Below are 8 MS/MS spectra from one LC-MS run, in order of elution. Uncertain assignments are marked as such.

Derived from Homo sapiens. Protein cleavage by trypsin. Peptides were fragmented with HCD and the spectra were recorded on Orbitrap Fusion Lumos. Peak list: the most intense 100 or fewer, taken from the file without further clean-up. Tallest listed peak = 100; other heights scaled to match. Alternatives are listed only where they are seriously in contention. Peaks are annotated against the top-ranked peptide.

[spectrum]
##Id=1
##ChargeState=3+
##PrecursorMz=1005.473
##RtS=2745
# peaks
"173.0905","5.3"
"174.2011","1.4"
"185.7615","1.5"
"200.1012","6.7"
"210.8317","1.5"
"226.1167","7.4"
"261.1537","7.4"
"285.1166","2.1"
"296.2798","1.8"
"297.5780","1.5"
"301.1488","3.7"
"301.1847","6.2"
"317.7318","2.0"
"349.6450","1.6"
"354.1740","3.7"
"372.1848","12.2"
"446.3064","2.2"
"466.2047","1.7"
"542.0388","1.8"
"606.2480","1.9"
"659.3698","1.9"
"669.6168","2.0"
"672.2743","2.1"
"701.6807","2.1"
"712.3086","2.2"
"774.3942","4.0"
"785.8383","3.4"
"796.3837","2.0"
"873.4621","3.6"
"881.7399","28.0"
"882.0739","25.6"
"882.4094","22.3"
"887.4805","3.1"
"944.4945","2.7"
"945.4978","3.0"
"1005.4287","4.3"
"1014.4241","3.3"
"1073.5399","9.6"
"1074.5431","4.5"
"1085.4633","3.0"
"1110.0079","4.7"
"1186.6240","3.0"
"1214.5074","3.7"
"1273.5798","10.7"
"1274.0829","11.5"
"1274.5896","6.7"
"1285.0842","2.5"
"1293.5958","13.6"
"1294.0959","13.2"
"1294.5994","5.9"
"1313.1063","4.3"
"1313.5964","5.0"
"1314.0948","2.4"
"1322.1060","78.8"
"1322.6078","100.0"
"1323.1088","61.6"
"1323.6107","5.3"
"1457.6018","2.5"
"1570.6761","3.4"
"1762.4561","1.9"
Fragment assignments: {"301.1847": "y2 +PK(+57.02)", "659.3698": "y5 +ETK", "774.3942": "y6 +D", "873.4621": "y7 +V", "944.4945": "y8 +A", "1073.5399": "y9 +E", "1186.6240": "y10 +I", "1110.0079": "y20++", "1273.5798": "y23++ +PTE", "1322.1060": "y24++ +P", "173.0905": "b2 +AT", "372.1848": "b4 +AQ", "796.3837": "b8", "1313.1063": "y24-H2O++", "226.1167": "b3-H2O", "354.1740": "b4-H2O", "200.1012": "int(AQ)", "301.1488": "int(TAQ)", "945.4978": "y8 13C", "1074.5431": "y9 13C", "1274.0829": "y23++ 13C", "1274.5896": "y23++ 13C2", "1322.6078": "y24++ 13C", "1323.1088": "y24++ 13C2", "1323.6107": "y24++ 13C3"}
Matches:
1. ATAQPPTETGESSQAEENIEAVDETKPK(+57.02), unlikely

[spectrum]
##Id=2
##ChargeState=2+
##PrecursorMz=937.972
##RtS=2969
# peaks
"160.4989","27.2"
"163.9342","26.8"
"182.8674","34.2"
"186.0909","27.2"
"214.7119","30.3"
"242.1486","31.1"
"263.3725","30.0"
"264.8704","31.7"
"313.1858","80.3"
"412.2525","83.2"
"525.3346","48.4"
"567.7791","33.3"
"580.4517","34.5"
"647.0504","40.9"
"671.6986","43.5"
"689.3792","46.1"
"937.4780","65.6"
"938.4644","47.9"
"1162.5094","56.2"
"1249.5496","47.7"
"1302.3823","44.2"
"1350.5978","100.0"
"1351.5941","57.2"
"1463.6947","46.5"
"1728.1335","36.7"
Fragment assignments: {"1162.5094": "y12", "1249.5496": "y13 +S", "1350.5978": "y14 +T", "1463.6947": "y15 +L", "242.1486": "b2 +(+57.02)-AI", "313.1858": "b3 +A", "412.2525": "b4 +V", "525.3346": "b5 +L", "1351.5941": "y14 13C"}
Matches:
1. (+57.02)-AIAVLTSGGDAQGM(+15.99)NAAVR, possible

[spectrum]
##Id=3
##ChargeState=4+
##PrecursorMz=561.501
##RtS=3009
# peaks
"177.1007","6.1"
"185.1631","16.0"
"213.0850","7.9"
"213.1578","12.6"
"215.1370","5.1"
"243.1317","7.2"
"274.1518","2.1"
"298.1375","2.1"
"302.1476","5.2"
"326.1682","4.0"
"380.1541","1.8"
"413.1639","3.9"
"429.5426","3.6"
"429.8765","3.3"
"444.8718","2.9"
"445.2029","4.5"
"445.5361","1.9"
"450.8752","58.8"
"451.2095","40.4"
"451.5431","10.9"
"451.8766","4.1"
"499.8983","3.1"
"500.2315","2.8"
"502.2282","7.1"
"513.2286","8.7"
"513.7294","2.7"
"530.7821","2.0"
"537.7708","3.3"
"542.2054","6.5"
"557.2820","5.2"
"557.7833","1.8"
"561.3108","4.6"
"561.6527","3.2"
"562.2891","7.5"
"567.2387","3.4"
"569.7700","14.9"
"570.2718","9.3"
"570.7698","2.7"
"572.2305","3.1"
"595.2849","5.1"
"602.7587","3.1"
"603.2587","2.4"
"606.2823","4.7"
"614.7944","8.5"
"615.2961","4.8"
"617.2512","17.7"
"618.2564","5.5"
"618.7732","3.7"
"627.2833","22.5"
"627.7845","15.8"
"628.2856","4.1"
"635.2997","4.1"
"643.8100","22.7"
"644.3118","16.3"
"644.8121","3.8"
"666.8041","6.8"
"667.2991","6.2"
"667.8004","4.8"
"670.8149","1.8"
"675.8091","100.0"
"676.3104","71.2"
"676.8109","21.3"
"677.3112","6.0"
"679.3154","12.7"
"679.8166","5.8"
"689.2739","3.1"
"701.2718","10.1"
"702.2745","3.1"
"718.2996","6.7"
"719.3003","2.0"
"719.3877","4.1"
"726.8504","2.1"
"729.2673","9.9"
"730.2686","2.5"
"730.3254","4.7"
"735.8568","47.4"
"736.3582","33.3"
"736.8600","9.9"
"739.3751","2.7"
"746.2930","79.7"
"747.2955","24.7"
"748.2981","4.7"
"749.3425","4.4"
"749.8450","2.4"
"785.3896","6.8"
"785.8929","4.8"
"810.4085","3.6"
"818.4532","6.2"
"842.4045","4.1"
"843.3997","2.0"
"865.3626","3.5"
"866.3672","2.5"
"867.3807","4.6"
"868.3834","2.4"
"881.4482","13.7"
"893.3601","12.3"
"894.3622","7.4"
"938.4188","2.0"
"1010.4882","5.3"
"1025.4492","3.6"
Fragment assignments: {"730.3254": "y6", "867.3807": "y7 +H", "938.4188": "y8 +A", "1025.4492": "y9 +S", "513.2286": "y9++", "569.7700": "y10++ +L", "627.2833": "y11++ +D", "675.8091": "y12++ +P", "450.8752": "y12+++", "749.3425": "y13++ +F", "499.8983": "y13+++", "302.1476": "b2 +(+57.02)-FP", "502.2282": "b4 +AE", "617.2512": "b5 +D", "746.2930": "b6 +E", "893.3601": "b7 +F", "537.7708": "y10-CH4SO++", "595.2849": "y11-CH4SO++", "618.7732": "y11-NH3++", "643.8100": "y12-CH4SO++", "666.8041": "y12-H2O++", "177.1007": "a1", "274.1518": "a2", "718.2996": "a6", "865.3626": "a7", "213.0850": "int(PD)", "298.1375": "int(PAE)", "326.1682": "int(PDL)", "413.1639": "int(PAED)", "542.2054": "int(PAEDE)", "689.2739": "int(PAEDEF)", "451.2095": "y12+++ 13C", "451.5431": "y12+++ 13C2", "451.8766": "y12+++ 13C3", "500.2315": "y13+++ 13C", "513.7294": "y9++ 13C", "570.2718": "y10++ 13C", "570.7698": "y10++ 13C2", "618.2564": "b5 13C", "627.7845": "y11++ 13C", "628.2856": "y11++ 13C2", "644.3118": "y12-CH4SO++ 13C", "644.8121": "y12-CH4SO++ 13C2", "676.3104": "y12++ 13C", "676.8109": "y12++ 13C2", "677.3112": "y12++ 13C3", "719.3003": "a6 13C", "747.2955": "b6 13C", "748.2981": "b6 13C2", "749.8450": "y13++ 13C", "866.3672": "a7 13C", "868.3834": "y7 13C", "894.3622": "b7 13C"}
Matches:
1. (+57.02)-FPAEDEFPDLSAHNNHM(+15.99)AK, likely

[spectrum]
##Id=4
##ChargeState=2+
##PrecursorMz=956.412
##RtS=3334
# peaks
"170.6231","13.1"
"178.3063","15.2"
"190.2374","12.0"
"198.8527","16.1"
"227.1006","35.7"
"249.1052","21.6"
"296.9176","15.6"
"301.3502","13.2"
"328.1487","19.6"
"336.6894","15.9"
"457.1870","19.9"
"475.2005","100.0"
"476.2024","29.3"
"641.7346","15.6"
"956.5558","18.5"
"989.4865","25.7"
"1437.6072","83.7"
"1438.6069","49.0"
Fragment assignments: {"249.1052": "y2 +TE", "475.2005": "y4 +PE", "989.4865": "b8", "1437.6072": "b12", "457.1870": "y4-H2O", "227.1006": "int(PE)", "328.1487": "int(PET)", "476.2024": "y4 13C", "1438.6069": "b12 13C"}
Matches:
1. KVQEEFDIDM(+15.99)DAPETE, possible

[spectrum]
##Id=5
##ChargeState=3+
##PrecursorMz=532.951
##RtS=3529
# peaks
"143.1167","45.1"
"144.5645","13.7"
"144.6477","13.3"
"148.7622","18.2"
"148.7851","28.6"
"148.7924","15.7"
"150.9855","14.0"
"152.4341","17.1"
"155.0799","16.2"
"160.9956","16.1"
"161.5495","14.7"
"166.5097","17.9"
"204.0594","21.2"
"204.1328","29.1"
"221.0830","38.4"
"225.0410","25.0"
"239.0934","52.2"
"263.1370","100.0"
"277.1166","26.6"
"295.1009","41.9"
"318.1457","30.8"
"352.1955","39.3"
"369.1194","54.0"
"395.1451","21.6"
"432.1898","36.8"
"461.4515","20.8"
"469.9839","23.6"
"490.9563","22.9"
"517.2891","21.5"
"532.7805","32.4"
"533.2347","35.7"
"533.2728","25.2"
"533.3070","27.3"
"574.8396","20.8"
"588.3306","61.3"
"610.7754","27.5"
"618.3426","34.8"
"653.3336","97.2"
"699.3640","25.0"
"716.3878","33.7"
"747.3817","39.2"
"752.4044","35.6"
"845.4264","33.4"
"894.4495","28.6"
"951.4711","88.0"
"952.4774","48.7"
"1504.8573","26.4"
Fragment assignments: {"204.1328": "y1 +K(+57.02)", "517.2891": "y4 +EAL", "588.3306": "y5 +A", "716.3878": "y6 +Q", "845.4264": "y7 +E", "352.1955": "b3 +THL", "653.3336": "b6 +PGF", "752.4044": "b7 +V", "699.3640": "y6-NH3"}
Matches:
1. THLPGFVEQAEALK(+57.02), possible

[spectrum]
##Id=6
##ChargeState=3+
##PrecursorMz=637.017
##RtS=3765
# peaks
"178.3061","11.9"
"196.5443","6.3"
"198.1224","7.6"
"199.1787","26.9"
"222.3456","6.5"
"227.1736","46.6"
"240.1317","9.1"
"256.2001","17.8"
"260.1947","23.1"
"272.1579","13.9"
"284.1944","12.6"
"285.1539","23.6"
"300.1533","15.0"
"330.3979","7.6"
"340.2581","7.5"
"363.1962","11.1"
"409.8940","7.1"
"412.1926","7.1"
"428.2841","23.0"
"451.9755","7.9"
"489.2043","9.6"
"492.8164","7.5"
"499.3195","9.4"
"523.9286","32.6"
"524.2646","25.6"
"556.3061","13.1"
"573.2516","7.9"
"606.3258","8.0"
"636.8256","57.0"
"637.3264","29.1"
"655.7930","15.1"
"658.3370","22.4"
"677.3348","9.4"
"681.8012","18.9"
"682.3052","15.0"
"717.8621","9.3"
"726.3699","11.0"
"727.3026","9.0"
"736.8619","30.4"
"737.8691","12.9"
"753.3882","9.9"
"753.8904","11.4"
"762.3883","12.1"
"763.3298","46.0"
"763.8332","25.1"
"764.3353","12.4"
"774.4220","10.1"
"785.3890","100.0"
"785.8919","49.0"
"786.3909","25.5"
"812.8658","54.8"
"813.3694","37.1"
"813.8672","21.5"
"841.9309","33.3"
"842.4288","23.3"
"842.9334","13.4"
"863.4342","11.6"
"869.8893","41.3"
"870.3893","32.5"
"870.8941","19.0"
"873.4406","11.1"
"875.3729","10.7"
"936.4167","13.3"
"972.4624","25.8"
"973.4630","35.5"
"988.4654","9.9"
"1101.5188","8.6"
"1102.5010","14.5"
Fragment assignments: {"260.1947": "y2 +LK", "658.3370": "y6", "736.8619": "y13++", "785.3890": "y14++ +P", "523.9286": "y14+++", "841.9309": "y15++ +L", "227.1736": "b2 +II", "340.2581": "b3 +L", "972.4624": "y9-NH3", "753.3882": "y14-CH4SO++", "873.4406": "b16-NH3++", "199.1787": "a2", "524.2646": "y14+++ 13C", "753.8904": "y14-CH4SO++ 13C", "785.8919": "y14++ 13C", "786.3909": "y14++ 13C2", "842.4288": "y15++ 13C", "842.9334": "y15++ 13C2"}
Matches:
1. IILPPEKELAM(+15.99)PGEDLK, unlikely

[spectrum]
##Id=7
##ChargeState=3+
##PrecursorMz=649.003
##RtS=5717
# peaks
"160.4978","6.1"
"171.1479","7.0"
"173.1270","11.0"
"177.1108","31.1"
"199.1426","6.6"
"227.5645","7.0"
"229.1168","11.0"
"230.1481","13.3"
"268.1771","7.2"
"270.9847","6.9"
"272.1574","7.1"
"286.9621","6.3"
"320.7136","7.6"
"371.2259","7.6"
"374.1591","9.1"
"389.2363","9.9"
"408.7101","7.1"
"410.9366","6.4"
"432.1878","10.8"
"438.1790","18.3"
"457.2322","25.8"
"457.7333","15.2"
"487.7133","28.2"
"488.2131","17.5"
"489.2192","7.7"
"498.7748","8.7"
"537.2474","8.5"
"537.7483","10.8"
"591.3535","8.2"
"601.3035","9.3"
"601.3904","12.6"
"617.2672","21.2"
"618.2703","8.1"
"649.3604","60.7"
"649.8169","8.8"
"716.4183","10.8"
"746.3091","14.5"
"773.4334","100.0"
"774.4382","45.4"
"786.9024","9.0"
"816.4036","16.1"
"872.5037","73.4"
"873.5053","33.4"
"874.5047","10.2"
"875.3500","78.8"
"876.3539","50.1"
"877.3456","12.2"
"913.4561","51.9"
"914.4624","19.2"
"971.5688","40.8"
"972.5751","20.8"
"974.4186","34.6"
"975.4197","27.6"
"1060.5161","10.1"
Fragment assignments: {"389.2363": "y3 +EIK", "601.3904": "y5 +LV", "716.4183": "y6 +D", "773.4334": "y7 +G", "872.5037": "y8 +V", "971.5688": "y9 +V", "432.1878": "b3 +(+57.02)-M(+15.99)QV", "617.2672": "b5 +NA", "746.3091": "b6 +E", "875.3500": "b7 +E", "974.4186": "b8 +V", "371.2259": "y3-H2O", "171.1479": "int(VV-CO)", "199.1426": "int(VV)", "229.1168": "int(EV)", "618.2703": "b5 13C", "774.4382": "y7 13C", "873.5053": "y8 13C", "874.5047": "y8 13C2", "876.3539": "b7 13C", "972.5751": "y9 13C", "975.4197": "b8 13C"}
Matches:
1. (+57.02)-M(+15.99)QVNAEEVVVGDLVEIK, likely

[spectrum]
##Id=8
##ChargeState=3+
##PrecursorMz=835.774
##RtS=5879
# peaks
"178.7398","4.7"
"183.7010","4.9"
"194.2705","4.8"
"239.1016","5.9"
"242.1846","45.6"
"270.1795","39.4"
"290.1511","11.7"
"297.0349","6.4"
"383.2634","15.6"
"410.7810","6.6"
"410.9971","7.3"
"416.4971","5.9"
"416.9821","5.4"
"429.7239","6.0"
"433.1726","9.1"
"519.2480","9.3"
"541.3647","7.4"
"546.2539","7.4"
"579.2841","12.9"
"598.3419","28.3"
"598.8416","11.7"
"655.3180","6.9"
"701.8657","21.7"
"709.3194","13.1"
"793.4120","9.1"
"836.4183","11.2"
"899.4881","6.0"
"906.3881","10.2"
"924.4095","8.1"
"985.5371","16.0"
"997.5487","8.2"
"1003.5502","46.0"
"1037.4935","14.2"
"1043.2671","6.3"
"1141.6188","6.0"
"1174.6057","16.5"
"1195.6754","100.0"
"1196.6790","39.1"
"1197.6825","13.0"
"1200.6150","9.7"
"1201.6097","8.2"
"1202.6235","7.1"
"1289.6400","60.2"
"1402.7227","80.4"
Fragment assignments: {"541.3647": "y5", "985.5371": "y9", "1195.6754": "y11 +PI", "598.3419": "y11++", "433.1726": "b3 +(+57.02)-M(+15.99)LD", "546.2539": "b4 +L", "709.3194": "b5 +Y", "924.4095": "b7 +SQ", "1037.4935": "b8 +I", "242.1846": "y2-H2O", "906.3881": "b7-H2O", "290.1511": "a2", "655.3180": "int(PIGYSH)", "598.8416": "y11++ 13C", "1196.6790": "y11 13C", "1197.6825": "y11 13C2"}
Matches:
1. (+57.02)-M(+15.99)LDLYSQISSVPIGYSHPALLK, unlikely